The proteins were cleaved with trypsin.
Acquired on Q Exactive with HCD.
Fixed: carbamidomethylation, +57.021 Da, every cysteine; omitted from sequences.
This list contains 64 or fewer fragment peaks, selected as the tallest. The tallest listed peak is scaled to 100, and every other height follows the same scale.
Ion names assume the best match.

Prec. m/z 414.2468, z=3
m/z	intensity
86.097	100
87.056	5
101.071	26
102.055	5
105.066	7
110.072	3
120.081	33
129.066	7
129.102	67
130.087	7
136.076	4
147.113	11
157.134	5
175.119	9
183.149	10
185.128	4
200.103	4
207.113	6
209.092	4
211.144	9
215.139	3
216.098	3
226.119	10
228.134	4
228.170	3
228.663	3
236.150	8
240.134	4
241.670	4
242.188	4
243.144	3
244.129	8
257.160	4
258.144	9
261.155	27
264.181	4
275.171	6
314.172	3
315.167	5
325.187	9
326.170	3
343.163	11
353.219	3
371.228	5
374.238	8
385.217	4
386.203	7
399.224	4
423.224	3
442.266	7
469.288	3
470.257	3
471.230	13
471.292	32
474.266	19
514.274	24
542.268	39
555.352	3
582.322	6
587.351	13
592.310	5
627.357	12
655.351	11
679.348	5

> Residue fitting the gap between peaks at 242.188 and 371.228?
Gap: 129.040 | Match: glutamate (E) | Residue mass: 129.043

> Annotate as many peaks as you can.
147.113 y1 +K | 261.155 y2 +N | 374.238 y3 +L | 471.292 y4 +P | 236.150 y4 2+ | 242.188 b2 +LK | 371.228 b3 +E | 555.352 b5 +LA | 129.102 y1-H2O | 130.087 y1-NH3 | 243.144 y2-H2O | 244.129 y2-NH3 | 582.322 y5-NH3 | 353.219 b3-H2O | 314.172 internal ELA | 325.187 internal PLN | 442.266 internal KELA | 86.097 Imm-L/I | 87.056 Imm-N | 101.071 Imm-Q | 102.055 Imm-E

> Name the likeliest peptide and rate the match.
- LKELASQPLNK - high

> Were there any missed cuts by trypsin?
n = 1; after K2.